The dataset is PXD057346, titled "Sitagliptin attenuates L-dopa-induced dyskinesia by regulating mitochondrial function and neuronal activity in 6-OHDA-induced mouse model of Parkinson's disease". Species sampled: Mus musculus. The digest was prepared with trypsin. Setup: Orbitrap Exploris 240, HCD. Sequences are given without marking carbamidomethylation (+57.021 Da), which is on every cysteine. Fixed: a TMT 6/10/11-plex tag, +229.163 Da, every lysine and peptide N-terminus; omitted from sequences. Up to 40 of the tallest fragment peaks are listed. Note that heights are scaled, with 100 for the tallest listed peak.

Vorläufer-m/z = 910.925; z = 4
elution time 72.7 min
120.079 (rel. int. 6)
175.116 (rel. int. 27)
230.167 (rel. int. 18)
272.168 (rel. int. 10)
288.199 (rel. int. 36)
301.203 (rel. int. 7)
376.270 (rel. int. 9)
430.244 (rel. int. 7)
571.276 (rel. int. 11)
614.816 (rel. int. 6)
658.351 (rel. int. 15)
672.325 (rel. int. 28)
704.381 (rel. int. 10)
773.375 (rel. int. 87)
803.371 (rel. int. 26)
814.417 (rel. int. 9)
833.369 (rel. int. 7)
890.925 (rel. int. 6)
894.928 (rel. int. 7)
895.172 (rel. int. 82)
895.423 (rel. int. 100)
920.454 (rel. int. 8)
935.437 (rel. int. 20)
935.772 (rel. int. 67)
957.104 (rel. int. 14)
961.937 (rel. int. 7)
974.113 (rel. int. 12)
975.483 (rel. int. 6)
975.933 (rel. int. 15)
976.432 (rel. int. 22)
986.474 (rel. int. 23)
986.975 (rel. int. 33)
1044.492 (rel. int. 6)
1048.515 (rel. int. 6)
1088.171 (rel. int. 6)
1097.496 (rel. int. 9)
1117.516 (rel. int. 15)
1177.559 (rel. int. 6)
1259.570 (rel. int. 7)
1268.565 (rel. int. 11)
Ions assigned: [(175.116, "y1 +R"), (288.199, "y2 +L"), (704.381, "y6"), (920.454, "y8 +SE"), (1048.515, "y9 +Q"), (1177.559, "y10 +E"), (301.203, "b1 +A"), (430.244, "b2 +E"), (658.351, "b4 +LD"), (773.375, "b5 +D"), (614.816, "b9(2+)"), (672.325, "b10(2+) +D"), (803.371, "b12(2+) +FN(deam)"), (975.933, "b16(2+)"), (894.928, "precursor-CH4SO(4+)"), (120.079, "imm(F)"), (230.167, "cleaved tag"), (976.432, "b16(2+) M+1")]
Leading candidate: AELDDLRGEDFN(deam)GSSNPLM(ox)REQSESLSELR, 85%
Matched intensity: 42% | Source protein: Microtubule cross-linking factor 3 (Mtcl3, Q6NZL0) | Position in protein: 615-644 | Precursor neutral mass: 3639.671 Da